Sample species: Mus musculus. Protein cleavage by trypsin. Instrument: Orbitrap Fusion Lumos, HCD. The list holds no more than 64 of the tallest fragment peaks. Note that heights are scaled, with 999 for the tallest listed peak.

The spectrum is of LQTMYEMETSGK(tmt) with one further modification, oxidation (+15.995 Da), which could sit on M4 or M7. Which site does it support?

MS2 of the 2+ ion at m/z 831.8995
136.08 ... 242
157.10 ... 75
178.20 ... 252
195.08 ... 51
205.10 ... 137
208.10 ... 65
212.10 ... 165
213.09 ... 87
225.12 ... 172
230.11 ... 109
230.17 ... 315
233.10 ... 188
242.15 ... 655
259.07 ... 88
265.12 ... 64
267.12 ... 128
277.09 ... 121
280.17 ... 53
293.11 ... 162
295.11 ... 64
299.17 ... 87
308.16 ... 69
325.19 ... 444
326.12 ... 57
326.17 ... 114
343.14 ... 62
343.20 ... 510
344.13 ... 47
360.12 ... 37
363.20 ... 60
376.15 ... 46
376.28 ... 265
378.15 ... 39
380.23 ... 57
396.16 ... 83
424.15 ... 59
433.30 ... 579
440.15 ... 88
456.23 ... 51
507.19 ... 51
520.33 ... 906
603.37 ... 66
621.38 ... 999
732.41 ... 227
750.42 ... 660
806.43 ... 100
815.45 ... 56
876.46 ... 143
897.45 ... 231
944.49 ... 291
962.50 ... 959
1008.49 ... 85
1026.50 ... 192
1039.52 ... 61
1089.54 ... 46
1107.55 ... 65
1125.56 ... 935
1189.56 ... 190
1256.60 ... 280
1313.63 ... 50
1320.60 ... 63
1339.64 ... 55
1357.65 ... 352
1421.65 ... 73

ion(s): y6 at 897.45, y7 at 1026.50 and y8 at 1189.56 | fits: M7 | does not fit: M4. M7 is the site: LQTMYEM(ox)ETSGK(tmt).

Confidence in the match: high
Fragment assignments:
* 376.28 = y1
* 433.30 = y2
* 520.33 = y3
* 621.38 = y4
* 750.42 = y5
* 897.45 = y6
* 1026.50 = y7
* 1189.56 = y8
* 1320.60 = y9
* 1421.65 = y10
* 242.15 = b2
* 343.20 = b3
* 603.37 = y4-H2O
* 732.41 = y5-H2O
* 962.50 = y7-CH4SO
* 1008.49 = y7-H2O
* 1125.56 = y8-CH4SO
* 1256.60 = y9-CH4SO
* 1357.65 = y10-CH4SO
* 225.12 = b2-NH3
* 325.19 = b3-H2O
* 326.17 = b3-NH3
* 456.23 = b4-H2O
* 205.10 = int. TM-CO
* 212.10 = int. QT-H2O
* 230.11 = int. QT
* 233.10 = int. TM
* 259.07 = int. EM(ox)-H2O
* 265.12 = int. YE-CO
* 267.12 = int. MY-CO
* 277.09 = int. EM(ox)
* 293.11 = int. YE
* 295.11 = int. MY
* 378.15 = int. TMY-H2O
* 396.16 = int. TMY
* 424.15 = int. MYE
* 440.15 = int. YEM(ox)
* 136.08 = immonium Y
* 230.17 = intact tag